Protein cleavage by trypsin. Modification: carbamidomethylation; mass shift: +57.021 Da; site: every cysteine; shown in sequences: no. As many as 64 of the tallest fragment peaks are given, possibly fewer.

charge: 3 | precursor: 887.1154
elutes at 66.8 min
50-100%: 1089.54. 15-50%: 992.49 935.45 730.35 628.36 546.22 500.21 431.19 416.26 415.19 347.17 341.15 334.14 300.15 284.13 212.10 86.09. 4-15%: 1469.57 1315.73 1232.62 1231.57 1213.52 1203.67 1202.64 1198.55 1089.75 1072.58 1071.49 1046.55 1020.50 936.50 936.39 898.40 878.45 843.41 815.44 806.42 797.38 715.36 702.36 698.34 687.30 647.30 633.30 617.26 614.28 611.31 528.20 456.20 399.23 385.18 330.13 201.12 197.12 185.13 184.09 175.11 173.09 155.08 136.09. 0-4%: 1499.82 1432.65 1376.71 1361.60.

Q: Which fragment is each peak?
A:
1089.54 → y10
416.26 → y3
546.22 → internal PGEFD
992.49 → y9
935.45 → y8
86.09 → imm. L/I
431.19 → y7-NH3²⁺
415.19 → b4
341.15 → internal PDQ
628.36 → y5
300.15 → b3
385.18 → internal TPGE
617.26 → internal PGEFDA
175.11 → y1
330.13 → internal DDV
399.23 → y3-NH3
611.31 → y5-NH3
698.34 → y6-NH3
715.36 → y6
155.08 → internal PG
185.13 → b2
898.40 → b9
1315.73 → y12
1203.67 → y11+i
1231.57 → b12
878.45 → y7
1071.49 → y10-H2O
1202.64 → y11
1213.52 → b12-H2O
1499.82 → y14

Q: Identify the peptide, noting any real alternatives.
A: AIDDVTPGEFDALLLPGGYSPDQLR
Estimated confidence: near certain, 99%

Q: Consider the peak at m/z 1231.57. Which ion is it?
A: The annotation at m/z 1231.57 is b12, which stands for the first 12 residues (AIDDVTPGEFDA), charge 1+.